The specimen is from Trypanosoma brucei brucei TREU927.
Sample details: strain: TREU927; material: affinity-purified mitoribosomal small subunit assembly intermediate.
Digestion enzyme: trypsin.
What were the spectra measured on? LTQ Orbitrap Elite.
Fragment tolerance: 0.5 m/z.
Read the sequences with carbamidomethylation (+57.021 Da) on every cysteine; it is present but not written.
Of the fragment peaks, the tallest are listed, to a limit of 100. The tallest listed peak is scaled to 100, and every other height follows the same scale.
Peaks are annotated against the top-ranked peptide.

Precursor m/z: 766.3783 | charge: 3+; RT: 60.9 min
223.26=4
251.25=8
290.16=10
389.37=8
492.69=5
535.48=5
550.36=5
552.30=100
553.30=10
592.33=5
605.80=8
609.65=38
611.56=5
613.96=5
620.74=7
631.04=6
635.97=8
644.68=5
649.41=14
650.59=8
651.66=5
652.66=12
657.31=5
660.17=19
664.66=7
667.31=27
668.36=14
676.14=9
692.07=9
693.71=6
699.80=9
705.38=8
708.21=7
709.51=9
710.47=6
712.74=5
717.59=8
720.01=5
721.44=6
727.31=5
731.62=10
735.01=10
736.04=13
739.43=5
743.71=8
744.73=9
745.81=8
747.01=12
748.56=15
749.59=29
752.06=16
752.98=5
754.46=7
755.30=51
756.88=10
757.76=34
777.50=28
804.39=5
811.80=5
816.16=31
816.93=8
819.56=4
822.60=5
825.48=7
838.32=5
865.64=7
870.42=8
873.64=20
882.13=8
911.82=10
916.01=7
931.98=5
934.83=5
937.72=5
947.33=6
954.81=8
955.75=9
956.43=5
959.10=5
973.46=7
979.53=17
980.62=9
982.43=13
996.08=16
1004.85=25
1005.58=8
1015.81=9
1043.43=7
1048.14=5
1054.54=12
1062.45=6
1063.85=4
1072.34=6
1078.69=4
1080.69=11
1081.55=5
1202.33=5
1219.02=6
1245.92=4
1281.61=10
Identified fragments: y2 +DR at 290.16, y4 +YV at 552.30, y5 +D at 667.31, y8 +NVV at 979.53, b2 +HL at 251.25, b5 +ADI at 550.36, b6 +V at 649.41, b7 +Q at 777.50, b9 +YN at 1054.54, b10²⁺ +Y at 609.65, b11²⁺ +T at 660.17, b14²⁺ +NVV at 816.16, b15²⁺ +D at 873.64, b17²⁺ +YV at 1004.85, y12-H2O²⁺ at 752.06, a2 at 223.26, b13-H2O²⁺ or b13-NH3²⁺ at 757.76, y18²⁺ or y9 at 1080.69, y4+i at 553.30, b6+i at 650.59, y5+i at 668.36, y8+i at 980.62
Candidate peptides:
* HLADIVQYNYTNVVDYVDR [firm, 99%]
Backbone bonds with an ion: 10 of 18; Protein: Large ribosomal subunit protein uL29m (Tb09.160.5240, Q38EM7); Location: 404-422; Stretches of unproven order: H1-L2, A3-I5, Y8-N9, N12-V14, Y16-V17, D18-R19